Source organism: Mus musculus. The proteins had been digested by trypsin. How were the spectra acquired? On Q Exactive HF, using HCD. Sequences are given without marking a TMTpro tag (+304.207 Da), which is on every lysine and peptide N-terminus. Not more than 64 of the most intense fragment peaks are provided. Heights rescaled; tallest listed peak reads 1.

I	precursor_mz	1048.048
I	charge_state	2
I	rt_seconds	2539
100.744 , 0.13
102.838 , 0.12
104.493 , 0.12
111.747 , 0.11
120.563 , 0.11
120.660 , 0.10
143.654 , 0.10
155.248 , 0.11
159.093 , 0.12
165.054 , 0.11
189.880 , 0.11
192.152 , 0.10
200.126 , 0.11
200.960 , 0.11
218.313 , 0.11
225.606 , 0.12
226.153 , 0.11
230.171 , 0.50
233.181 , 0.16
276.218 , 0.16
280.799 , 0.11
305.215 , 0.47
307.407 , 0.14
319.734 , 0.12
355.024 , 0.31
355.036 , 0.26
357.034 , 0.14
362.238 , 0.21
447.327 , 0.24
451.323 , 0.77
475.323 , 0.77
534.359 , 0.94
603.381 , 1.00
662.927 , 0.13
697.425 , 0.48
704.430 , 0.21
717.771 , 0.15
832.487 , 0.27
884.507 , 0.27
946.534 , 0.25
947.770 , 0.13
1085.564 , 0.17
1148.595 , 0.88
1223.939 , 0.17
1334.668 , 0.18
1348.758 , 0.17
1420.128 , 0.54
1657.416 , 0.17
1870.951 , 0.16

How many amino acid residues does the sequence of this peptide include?
A total of 12 residues.

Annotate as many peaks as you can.
y1 +K 451.323 | b1 +G 362.238 | b2 +L 475.323 | b3 +Q 603.381 | b4 +T 704.430 | b5 +Q 832.487 | b6 +N 946.534 | b8 +SD 1148.595 | b9 +W 1334.668 | y2-CH4SO 534.359 | y3-CH4SO 697.425 | y6-CH4SO 1085.564 | a2 447.327 | W immonium 159.093 | whole tag 305.215

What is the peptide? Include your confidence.
GLQTQNSDWYM[Oxidation]K (very strong)

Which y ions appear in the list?
y1.

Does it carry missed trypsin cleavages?
No, none.

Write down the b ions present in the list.
b1, b2, b3, b4, b5, b6, b8 and b9.

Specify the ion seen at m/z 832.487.
The m/z 832.487 peak is b5, meaning the first 5 residues (GLQTQ), charge 1+.